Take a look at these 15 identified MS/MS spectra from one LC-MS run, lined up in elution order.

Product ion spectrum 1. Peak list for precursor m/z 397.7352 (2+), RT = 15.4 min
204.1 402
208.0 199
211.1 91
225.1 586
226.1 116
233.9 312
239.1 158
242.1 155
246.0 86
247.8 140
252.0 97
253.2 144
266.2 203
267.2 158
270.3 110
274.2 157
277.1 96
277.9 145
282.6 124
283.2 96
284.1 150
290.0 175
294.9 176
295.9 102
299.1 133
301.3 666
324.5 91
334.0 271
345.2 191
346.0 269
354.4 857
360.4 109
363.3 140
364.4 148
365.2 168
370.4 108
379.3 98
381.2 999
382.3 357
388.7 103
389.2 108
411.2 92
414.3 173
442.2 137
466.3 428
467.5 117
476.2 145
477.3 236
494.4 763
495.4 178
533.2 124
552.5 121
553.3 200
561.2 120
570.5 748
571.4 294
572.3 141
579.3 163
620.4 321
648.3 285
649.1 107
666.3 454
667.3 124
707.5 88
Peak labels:
204.1	y2
301.3	y3
414.3	y4
570.5	y5
707.5	y6
354.4	y6^2
225.1	b2
381.2	b3
494.4	b4
648.3	b6
283.2	y3-H2O
476.2	b4-H2O
477.3	b4-NH3
388.7	precursor-H2O^2
382.3	b3+i
495.4	b4+i
571.4	y5+i
649.1	b6+i
Putative peptide: SHRLPGK [secure, 99%]
Chemical formula: C34H59N13O9
Calculated mass: 793.4559 Da

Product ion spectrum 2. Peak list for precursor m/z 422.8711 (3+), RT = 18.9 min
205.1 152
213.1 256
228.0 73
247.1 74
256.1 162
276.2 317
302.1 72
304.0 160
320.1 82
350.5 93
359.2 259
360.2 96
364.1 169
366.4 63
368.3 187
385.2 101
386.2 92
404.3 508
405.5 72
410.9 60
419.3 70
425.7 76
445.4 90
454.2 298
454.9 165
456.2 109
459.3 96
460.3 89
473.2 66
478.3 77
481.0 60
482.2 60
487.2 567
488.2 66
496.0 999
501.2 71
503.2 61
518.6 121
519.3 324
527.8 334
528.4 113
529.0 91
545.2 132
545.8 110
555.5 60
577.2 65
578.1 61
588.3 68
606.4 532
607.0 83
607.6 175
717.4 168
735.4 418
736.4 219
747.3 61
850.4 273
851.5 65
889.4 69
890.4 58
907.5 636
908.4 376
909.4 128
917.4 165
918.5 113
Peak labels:
276.2	y2
404.3	y3
519.3	y4
606.4	y5
304.0	y5^2
735.4	y6
368.3	y6^2
850.4	y7
425.7	y7^2
907.5	y8
454.2	y8^2
527.8	y9^2
577.2	y10^2
385.2	y10^3
213.1	b2
496.0	b9^2
501.2	y4-H2O
588.3	y5-H2O
359.2	y6-H2O^2
445.4	y8-H2O^2
487.2	b9-H2O^2
736.4	y6+i
851.5	y7+i
908.4	y8+i
Putative peptide: LVM[Oxidation]GDESDKTR [secure, 99%]
Chemical formula: C50H87N15O21S
Calculated mass: 1265.5922 Da

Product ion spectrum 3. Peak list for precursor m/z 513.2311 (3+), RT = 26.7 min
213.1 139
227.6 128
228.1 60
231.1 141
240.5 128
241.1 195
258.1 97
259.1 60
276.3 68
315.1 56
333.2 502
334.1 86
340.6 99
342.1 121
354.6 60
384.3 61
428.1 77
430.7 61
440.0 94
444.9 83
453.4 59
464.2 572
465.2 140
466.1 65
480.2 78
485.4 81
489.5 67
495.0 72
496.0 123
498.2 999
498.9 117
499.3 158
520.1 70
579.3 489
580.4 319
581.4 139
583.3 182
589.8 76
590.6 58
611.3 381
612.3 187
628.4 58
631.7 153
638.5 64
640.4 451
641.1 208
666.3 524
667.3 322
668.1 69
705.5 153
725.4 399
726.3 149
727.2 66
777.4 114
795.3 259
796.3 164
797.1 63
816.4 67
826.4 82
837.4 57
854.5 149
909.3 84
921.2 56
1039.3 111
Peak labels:
276.3	y2
333.2	y3
464.2	y4
579.3	y5
666.3	y6
795.3	y7
909.3	y8
589.8	y10^2
640.4	y11^2
480.2	b8^2
631.7	b11^2
258.1	y2-H2O
241.1	b2-H2O
342.1	b3-H2O
498.2	b4-H2O
611.3	b5-H2O
725.4	b6-H2O
231.1	a2
465.2	y4+i
726.3	b6-H2O+i
796.3	y7+i
Putative peptide: EETRLNESDMGEK [secure, 99%]
Chemical formula: C60H100N18O27S
Calculated mass: 1536.6726 Da

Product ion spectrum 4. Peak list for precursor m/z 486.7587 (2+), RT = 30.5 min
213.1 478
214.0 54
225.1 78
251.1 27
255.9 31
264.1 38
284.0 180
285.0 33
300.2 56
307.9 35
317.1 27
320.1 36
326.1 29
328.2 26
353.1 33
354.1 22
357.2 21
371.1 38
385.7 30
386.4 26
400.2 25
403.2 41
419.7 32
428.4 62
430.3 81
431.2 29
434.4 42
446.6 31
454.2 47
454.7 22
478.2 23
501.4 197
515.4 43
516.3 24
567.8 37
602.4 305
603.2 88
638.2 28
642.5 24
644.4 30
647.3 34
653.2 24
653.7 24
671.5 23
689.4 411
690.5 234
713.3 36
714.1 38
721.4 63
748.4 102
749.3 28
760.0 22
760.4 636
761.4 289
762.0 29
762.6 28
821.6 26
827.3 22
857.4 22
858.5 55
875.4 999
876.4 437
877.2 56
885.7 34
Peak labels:
403.2	y3
602.4	y5
689.4	y6
760.4	y7
875.4	y8
213.1	b2
284.0	b3
371.1	b4
857.4	y8-H2O
353.1	b4-H2O
603.2	y5+i
690.5	y6+i
761.4	y7+i
876.4	y8+i
Putative peptide: PDASAKLDR [secure, 99%]
Chemical formula: C40H69N13O15
Calculated mass: 971.5036 Da

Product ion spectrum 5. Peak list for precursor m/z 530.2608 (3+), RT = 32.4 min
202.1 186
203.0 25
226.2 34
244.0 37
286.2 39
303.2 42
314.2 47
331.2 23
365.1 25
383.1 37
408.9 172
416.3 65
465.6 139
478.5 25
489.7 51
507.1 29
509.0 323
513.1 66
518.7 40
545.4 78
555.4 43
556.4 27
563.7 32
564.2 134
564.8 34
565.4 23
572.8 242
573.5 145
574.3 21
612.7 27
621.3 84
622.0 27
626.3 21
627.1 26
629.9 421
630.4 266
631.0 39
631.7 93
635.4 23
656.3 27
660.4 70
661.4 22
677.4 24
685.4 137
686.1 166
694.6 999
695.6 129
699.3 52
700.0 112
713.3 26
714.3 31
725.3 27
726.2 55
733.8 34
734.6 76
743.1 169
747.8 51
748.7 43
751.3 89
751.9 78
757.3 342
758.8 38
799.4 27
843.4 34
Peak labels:
416.3	y3
545.4	y4
408.9	y6^2
509.0	y8^2
572.8	y9^2
629.9	y10^2
694.6	y11^2
751.3	y12^2
202.1	b2
331.2	b3
465.6	y7^2 or b8^2
564.2	y9-H2O^2 or y9-NH3^2
Putative peptide: SNENQSLRDELQR [secure, 99%]
Chemical formula: C62H105N23O26
Calculated mass: 1587.7601 Da

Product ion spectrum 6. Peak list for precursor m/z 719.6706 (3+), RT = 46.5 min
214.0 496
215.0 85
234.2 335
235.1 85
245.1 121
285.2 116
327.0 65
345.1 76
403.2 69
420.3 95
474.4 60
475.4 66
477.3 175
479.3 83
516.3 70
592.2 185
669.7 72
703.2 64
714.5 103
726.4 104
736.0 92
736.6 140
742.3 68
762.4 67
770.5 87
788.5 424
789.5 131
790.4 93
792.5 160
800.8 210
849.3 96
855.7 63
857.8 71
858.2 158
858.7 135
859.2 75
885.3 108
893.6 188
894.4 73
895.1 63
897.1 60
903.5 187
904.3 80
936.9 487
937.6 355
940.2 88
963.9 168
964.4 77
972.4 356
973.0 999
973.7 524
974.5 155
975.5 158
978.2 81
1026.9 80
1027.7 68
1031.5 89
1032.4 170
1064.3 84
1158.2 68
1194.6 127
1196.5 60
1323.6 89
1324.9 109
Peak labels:
234.2	y2
420.3	y4
477.3	y5
592.2	y6
788.5	y8
903.5	y9
1031.5	y10
516.3	y10^2
1194.6	y11
1323.6	y12
736.0	y13^2
800.8	y14^2
858.2	y15^2
893.6	y16^2
936.9	y17^2
972.4	y18^2
214.0	b2
285.2	b3
403.2	y4-NH3
770.5	y8-H2O
789.5	y8+i
Putative peptide: NVASADEFEYKDPVDGSVSK [secure, 99%]
Chemical formula: C93H141N23O36
Calculated mass: 2155.9910 Da

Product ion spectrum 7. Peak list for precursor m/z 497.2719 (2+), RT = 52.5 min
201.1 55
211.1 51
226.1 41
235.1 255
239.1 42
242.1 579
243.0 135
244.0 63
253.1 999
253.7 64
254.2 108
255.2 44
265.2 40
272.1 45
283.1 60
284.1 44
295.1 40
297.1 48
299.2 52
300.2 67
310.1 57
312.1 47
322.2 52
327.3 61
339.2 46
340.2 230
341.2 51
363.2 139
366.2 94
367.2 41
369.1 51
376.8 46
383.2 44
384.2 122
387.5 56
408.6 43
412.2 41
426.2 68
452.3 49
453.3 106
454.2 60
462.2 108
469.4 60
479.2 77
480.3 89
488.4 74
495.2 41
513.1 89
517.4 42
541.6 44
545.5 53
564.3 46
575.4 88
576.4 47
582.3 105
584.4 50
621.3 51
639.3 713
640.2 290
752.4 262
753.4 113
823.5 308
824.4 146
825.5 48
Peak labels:
253.1	y2
340.2	y3
453.3	y4
582.3	y5
639.3	y6
752.4	y7
823.5	y8
242.1	b3
235.1	y2-H2O
322.2	y3-H2O
564.3	y5-H2O
621.3	y6-H2O
327.3	a4
640.2	y6+i
753.4	y7+i
824.4	y8+i
Putative peptide: GIALGELSPH [secure, 99%]
Chemical formula: C44H72N12O14
Calculated mass: 992.5291 Da

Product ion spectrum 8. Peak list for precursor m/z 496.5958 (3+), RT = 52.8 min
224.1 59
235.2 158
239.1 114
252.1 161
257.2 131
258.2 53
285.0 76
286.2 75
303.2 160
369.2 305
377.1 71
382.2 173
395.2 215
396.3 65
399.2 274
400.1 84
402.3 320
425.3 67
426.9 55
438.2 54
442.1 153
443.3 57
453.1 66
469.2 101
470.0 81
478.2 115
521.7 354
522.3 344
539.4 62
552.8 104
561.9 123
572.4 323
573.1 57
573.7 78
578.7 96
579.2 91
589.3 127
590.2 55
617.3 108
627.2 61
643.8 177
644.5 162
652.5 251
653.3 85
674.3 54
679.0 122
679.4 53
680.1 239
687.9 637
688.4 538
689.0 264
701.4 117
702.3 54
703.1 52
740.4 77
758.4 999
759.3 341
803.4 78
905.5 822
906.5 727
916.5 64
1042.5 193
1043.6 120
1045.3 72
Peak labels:
303.2	y2
402.3	y3
572.4	y5
701.4	y6
758.4	y7
905.5	y8
1042.5	y9
521.7	y9^2
578.7	y10^2
652.5	y11^2
687.9	y12^2
916.5	b8
740.4	y7-H2O
679.0	y12-H2O^2
478.2	b9-H2O^2
702.3	y6+i
759.3	y7+i
1043.6	y9+i
Putative peptide: IAFNHFGEGLVQR [secure, 99%]
Chemical formula: C68H102N20O18
Calculated mass: 1486.7681 Da

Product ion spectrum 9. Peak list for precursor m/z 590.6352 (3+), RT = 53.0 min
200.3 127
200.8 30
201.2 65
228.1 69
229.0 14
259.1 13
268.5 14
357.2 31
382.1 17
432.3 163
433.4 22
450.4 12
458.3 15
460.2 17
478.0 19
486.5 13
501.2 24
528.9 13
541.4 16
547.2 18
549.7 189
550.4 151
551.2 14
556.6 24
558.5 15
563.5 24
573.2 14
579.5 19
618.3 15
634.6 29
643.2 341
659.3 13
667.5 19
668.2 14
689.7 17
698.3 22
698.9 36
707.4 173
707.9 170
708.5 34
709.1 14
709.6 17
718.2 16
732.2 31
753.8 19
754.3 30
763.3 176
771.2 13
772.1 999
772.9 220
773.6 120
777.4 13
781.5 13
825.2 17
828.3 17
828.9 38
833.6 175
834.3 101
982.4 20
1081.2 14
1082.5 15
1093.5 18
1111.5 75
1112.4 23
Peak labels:
432.3	y4
732.2	y8
501.2	y10^2
549.7	y11^2
643.2	y12^2
707.4	y13^2
772.1	y14^2
828.9	y15^2
228.1	b2
357.2	b3
200.3	a2
763.3	y14-H2O^2 or y14-NH3^2
433.4	y4+i
Putative peptide: NIEEWPLRGGAN[Deamidated]GSLR [probable, 95%]
Chemical formula: C76H120N24O25
Calculated mass: 1768.8856 Da

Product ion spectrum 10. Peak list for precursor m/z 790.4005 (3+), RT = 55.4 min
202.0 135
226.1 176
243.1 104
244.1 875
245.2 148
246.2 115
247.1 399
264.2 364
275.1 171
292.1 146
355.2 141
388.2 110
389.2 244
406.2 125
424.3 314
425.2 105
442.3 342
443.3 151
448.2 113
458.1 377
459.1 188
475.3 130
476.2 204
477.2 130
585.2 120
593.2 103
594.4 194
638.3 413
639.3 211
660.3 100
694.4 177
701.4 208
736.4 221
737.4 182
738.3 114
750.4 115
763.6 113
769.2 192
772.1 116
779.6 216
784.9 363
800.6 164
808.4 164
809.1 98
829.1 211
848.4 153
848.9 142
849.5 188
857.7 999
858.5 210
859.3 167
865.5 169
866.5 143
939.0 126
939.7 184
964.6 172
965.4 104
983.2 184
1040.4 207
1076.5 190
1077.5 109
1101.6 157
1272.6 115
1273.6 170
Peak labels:
244.1	y2
442.3	y4
638.3	y6
865.5	y8
1101.6	y10
701.4	y13^2
736.4	y14^2
772.1	y15^2
800.6	y16^2
829.1	y17^2
857.7	y18^2
939.0	y19^2
292.1	b2
406.2	b3
247.1	b4^2
226.1	y2-H2O
424.3	y4-H2O
275.1	b2-NH3
388.2	b3-H2O
389.2	b3-NH3
476.2	b4-NH3
694.4	b14-H2O^2
264.2	a2
848.4	y8-NH3 or y18-H2O^2
964.6	y9 or b19^2
425.2	y4-H2O+i
639.3	y6+i
Putative peptide: QYNSYGGGAAGLEHVQVPVPTPK [secure, 99%]
Chemical formula: C106H161N29O33
Calculated mass: 2368.1812 Da

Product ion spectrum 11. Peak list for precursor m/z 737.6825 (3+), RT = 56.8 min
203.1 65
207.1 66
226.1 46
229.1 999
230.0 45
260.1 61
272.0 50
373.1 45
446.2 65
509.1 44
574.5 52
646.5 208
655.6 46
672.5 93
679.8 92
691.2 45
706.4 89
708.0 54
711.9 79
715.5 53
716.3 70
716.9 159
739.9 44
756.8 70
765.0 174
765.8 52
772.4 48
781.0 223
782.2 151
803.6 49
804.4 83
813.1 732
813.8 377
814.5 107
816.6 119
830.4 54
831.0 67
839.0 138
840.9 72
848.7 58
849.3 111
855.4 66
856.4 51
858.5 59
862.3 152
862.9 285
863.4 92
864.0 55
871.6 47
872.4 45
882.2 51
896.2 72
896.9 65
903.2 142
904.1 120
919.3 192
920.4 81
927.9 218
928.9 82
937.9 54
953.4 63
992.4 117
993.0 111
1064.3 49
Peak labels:
229.1	y2
715.5	y12^2
919.3	b7
646.5	b10^2
711.9	b11^2
813.1	b13^2
862.3	b14^2
927.9	b15^2
992.4	b16^2
772.4	y7-NH3
706.4	y12-H2O^2
Putative peptide: IRDSYM[Oxidation]HPQFMSDVMKPL [secure, 98%]
Chemical formula: C97H151N25O28S3
Calculated mass: 2210.0323 Da

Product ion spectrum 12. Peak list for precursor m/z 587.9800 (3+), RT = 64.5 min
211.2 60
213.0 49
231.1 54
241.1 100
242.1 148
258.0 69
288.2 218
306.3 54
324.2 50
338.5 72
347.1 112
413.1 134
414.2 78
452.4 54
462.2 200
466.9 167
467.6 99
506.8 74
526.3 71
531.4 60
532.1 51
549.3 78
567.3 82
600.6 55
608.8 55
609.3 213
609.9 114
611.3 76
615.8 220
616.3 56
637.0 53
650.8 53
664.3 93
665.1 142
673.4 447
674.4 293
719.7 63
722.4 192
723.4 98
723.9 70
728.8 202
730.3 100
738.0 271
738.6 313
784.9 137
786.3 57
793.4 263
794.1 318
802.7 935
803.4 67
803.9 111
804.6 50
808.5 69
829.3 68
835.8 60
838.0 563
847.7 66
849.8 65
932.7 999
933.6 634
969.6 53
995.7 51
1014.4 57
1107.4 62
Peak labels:
347.1	y3
462.2	y4
609.3	y5
722.4	y6
932.7	y8
466.9	y8^2
615.8	y11^2
673.4	y12^2
738.0	y13^2
802.7	y14^2
838.0	y15^2
288.2	b3
532.1	b5
650.8	b12^2
808.5	b15^2
242.1	y2-H2O
793.4	y14-H2O^2
723.4	y6+i
933.6	y8+i
Putative peptide: SAEEN[Deamidated]GLKPILFDSLK [probable, 95%]
Chemical formula: C79H128N18O27
Calculated mass: 1760.9196 Da

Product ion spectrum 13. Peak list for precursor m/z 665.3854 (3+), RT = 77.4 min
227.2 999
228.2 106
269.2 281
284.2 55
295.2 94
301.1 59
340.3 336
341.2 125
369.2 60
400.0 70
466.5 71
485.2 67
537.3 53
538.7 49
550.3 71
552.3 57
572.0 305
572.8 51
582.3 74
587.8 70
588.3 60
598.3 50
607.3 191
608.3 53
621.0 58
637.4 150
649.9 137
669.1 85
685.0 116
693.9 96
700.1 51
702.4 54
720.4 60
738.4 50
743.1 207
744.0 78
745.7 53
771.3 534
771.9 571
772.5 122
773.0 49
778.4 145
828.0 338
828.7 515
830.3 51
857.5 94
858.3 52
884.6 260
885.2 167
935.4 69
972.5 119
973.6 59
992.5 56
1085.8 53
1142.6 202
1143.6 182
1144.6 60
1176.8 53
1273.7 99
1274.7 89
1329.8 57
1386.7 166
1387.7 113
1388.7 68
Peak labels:
269.2	y2
550.3	y5
607.3	y6
720.4	y7
857.5	y8
972.5	y9
1142.6	y11
572.0	y11^2
649.9	y13^2
743.1	y15^2
828.0	y17^2
884.6	y18^2
227.2	b2
340.3	b3
702.4	y7-H2O
771.3	y16^2 or b16^2
608.3	y6+i
973.6	y9+i
1143.6	y11+i
Putative peptide: LLLLGGEGVGLDHLGPAILH [secure, 99%]
Chemical formula: C92H152N24O25
Calculated mass: 1993.1360 Da

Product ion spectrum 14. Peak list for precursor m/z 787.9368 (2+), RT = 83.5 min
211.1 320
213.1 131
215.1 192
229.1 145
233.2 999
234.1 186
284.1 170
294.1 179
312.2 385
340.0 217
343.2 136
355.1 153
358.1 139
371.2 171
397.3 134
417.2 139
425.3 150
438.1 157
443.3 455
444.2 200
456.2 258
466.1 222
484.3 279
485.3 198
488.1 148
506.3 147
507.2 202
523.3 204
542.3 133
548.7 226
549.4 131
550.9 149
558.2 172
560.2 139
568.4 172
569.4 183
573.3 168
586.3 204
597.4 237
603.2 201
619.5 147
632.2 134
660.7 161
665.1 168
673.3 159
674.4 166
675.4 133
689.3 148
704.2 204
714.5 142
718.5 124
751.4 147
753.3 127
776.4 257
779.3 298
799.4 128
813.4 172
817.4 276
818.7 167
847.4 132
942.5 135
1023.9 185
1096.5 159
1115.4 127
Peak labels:
233.2	y2
443.3	y4
355.1	b4
484.3	b5
597.4	b6
817.4	b8
425.3	y4-H2O
799.4	b8-H2O
456.2	a5
569.4	a6
Putative peptide: ISGPEIGYITTPITL [probable, 85%]
Chemical formula: C73H119N15O23
Calculated mass: 1573.8603 Da

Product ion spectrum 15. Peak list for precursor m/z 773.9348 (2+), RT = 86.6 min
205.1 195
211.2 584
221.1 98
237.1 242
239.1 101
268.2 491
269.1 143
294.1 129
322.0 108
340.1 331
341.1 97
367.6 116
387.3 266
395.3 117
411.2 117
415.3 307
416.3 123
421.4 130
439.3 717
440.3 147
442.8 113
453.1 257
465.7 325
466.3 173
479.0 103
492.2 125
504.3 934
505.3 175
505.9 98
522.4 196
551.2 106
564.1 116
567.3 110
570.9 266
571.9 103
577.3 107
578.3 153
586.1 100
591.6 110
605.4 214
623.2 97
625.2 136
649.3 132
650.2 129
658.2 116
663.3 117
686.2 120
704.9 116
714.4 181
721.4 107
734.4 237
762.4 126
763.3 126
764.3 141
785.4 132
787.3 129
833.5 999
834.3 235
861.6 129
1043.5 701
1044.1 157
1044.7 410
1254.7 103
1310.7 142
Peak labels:
237.1	y2
294.1	y3
504.3	y5
714.4	y7
785.4	y8
340.1	b3
439.3	b4
649.3	b6
762.4	b7
833.5	b8
465.7	b9^2
1043.5	b10
570.9	b11^2
1310.7	b13
411.2	a4
734.4	a7
440.3	b4+i
505.3	y5+i
Putative peptide: DSHVPILAPLPIGFA [secure, 99%]
Chemical formula: C74H115N17O19
Calculated mass: 1545.8555 Da

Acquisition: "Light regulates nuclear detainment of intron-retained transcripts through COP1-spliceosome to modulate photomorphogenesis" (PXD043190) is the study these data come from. Organism of origin: Arabidopsis thaliana. The sample: genotype: DCS6 overexpression (YFP tag); treatment: immunoprecipitation bait DCS6 (YFP tag). Proteolysis was carried out with trypsin. Instrument = Orbitrap Fusion; fragmentation = HCD. The fragment scans are low resolution (about ±0.5 m/z).